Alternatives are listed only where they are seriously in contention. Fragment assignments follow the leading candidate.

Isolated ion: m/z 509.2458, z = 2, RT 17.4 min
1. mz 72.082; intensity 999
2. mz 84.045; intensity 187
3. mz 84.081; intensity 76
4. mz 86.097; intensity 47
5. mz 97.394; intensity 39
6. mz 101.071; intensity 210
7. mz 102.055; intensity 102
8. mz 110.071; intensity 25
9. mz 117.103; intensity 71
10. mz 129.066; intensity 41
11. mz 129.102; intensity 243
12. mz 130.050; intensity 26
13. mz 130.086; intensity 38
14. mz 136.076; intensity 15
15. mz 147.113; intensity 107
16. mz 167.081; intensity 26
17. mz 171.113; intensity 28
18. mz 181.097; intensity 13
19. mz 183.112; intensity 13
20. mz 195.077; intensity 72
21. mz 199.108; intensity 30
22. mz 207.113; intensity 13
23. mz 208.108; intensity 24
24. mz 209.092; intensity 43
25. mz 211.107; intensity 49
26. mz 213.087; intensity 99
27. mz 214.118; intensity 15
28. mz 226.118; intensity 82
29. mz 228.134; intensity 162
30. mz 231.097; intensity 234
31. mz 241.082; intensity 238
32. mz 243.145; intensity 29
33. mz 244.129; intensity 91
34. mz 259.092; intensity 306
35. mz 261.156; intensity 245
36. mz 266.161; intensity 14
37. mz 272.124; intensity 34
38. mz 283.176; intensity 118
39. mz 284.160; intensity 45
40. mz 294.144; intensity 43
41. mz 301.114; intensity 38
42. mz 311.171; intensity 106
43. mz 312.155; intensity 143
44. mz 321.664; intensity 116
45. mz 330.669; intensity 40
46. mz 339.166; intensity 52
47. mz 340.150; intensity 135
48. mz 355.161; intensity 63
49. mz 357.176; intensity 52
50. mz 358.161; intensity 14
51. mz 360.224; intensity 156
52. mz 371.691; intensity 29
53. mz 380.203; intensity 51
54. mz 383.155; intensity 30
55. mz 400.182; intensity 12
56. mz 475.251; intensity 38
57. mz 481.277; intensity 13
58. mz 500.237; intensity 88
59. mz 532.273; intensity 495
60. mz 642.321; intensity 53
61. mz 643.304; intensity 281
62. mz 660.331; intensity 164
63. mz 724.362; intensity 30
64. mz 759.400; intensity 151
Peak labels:
72.082,immonium V
84.045,immonium E-H2O
84.081,immonium K-NH3
101.071,immonium Q
102.055,a1
129.102,y1-H2O
130.086,y1-NH3
147.113,y1
214.118,internal VN
228.134,internal VQ
231.097,a2
241.082,b2-H2O
243.145,y2-H2O
244.129,y2-NH3
259.092,b2
261.156,y2
272.124,internal GDV
301.114,internal QGD
321.664,y6-H2O²⁺
330.669,y6²⁺
339.166,internal EVQ-H2O
340.150,b3-H2O
357.176,internal EVQ
358.161,b3
360.224,y3
371.691,y7-NH3²⁺
380.203,y7²⁺
400.182,internal VQGD
475.251,y4
500.237,parent-H2O²⁺
532.273,y5
642.321,y6-H2O
643.304,y6-NH3
660.331,y6
759.400,y7
What it could be:
* EEVQGDVNK (high)
PTMs: none; Theoretical neutral mass: 1016.4775 Da; Backbone bonds with an ion: 7 of 8; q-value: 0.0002; Precursor neutral mass: 1016.477 Da

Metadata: Sample species: Porites lobata. The sample: material: coral fragment; extract: host S9 post-mitochondrial protein fraction, tryptic digest. Cleaved with trypsin. The peptide ions were fragmented by HCD; the mass spectrometer was Q Exactive.